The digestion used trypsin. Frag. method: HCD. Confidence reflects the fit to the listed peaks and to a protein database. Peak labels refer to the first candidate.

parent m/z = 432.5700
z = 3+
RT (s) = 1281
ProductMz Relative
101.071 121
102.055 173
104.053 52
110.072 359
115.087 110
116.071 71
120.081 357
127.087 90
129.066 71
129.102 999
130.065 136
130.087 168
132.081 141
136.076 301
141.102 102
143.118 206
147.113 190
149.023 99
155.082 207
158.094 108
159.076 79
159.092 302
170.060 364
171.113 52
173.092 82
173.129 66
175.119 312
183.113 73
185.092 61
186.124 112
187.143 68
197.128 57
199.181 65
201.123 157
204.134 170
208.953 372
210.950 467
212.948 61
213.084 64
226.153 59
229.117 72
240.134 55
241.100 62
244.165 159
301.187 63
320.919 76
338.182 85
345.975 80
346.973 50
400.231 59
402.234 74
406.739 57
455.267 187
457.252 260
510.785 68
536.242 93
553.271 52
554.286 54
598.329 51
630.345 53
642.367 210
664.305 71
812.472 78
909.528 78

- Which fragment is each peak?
  - 175.119: y1 +R
- 400.231: y3 +PQ
- 457.252: y4 +G
- 642.367: y6 +GK
- 812.472: y8 +GL
- 406.739: y8^2
- 909.528: y9 +P
- 455.267: y9^2
- 158.094: y1-NH3
- 510.785: y10-H2O^2
- 101.071: imm Q
- 102.055: imm E
- 159.092: imm W

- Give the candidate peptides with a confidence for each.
    WAEPGLGKGPQR | fairly confident, 90%